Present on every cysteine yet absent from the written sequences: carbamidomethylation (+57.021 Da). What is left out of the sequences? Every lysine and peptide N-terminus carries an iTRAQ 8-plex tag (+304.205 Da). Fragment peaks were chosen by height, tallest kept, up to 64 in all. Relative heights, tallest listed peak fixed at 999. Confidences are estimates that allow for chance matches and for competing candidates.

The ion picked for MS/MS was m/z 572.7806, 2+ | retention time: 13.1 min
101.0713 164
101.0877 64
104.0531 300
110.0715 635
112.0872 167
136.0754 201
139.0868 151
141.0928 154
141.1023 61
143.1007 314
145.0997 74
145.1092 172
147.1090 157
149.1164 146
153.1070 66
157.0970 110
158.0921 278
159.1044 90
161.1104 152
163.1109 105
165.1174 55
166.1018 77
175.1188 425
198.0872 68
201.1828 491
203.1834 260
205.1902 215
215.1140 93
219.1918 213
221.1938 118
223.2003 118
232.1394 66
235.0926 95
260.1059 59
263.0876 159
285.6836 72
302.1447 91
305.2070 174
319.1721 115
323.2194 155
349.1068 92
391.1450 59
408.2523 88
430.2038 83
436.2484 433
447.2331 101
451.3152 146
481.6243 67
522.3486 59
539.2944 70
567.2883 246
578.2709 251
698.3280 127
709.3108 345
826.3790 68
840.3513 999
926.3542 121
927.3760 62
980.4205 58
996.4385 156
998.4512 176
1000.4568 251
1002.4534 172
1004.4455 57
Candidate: MMMQSGR
Certainty: 0.99
Modified residues: only the fixed ones; Theoretical neutral mass: 1143.5506 Da; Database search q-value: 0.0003; Order not shown by the fragments: none
Ion assignments:
101.07 → immonium Q
104.05 → immonium M
112.09 → immonium R-NH3
158.09 → y1-NH3
175.12 → y1
215.11 → y2-NH3
232.14 → y2
302.14 → y3-NH3
319.17 → y3
391.15 → MMQ internal
408.25 → a1
430.20 → y4-NH3
436.25 → b1
447.23 → y4
539.29 → a2
567.29 → b2
578.27 → y5
698.33 → b3
709.31 → y6
826.38 → b4

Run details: Enzyme: trypsin. The measurements were made on Q Exactive.